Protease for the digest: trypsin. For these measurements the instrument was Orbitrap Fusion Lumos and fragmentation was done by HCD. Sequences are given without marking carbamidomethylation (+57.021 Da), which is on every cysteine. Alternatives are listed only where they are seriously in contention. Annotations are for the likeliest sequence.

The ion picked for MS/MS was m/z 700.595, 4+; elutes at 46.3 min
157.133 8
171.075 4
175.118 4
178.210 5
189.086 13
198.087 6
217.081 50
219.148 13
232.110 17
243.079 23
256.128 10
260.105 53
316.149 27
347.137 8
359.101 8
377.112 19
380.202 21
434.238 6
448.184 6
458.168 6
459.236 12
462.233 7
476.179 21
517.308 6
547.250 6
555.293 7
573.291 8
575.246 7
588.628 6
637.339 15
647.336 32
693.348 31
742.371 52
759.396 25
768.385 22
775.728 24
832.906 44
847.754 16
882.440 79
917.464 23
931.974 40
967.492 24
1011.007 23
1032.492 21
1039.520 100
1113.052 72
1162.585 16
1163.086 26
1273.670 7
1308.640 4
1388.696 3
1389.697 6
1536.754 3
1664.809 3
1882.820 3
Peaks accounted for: 175.118 y1 | 189.086 internal SE-CO | 217.081 internal SE | 232.110 a2 | 260.105 b2 | 316.149 internal SEV | 347.137 b3 | 359.101 internal CSE-H2O | 377.112 internal CSE | 448.184 a4 | 458.168 b4-H2O | 476.179 b4 | 547.250 a5 | 575.246 b5 | 693.348 y19^3 | 742.371 y20^3 | 882.440 b16-H2O^2 | 931.974 y16^2 | 967.492 y17^2 | 1011.007 y18^2 | 1039.520 y19^2 | 1113.052 y20^2 | 1162.585 y21^2 | 1163.086 y21^2 M+1
Top hit: VCSEVFGSAIVEFDKIDSAP[Oxidation]EEKAR
Confidence: 30%
Other contenders: none in contention
Measured neutral mass: 2798.351 Da